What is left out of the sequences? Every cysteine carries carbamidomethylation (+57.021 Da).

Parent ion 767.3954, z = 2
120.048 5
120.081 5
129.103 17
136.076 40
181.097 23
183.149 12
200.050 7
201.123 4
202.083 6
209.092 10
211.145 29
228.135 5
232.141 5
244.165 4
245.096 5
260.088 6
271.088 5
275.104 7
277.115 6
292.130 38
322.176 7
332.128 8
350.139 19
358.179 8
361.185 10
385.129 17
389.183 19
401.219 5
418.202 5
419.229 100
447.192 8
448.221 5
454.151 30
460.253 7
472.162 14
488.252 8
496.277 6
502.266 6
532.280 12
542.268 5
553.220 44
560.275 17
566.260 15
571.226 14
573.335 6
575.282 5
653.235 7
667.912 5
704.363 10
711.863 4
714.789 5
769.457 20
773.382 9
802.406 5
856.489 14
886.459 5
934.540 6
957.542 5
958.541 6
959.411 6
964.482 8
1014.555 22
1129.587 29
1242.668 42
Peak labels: immonium Y at 136.076, y(2) at 232.141, b(2)-NH3 at 275.104, b(2) at 292.130, y(3) at 361.185, y(4) at 460.253, y(5) at 573.335, y(7) at 769.457, y(8) at 856.489, y(9) at 957.542, y(9) M+1 at 958.541, y(10) at 1014.555, y(11) at 1129.587, y(12) at 1242.668
ID: YQLN(+0.98)GTSPVLVEGR (0.99)
PTMs: deamidation on N4
Molecular formula: C67H108N18O23
Mass error: -4.7 ppm
Matched intensity: 30%
Bond coverage: 10 of 13
Observed mass: 1532.776 Da

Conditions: The digesting enzyme was trypsin. Setup: LTQ Orbitrap Elite, HCD.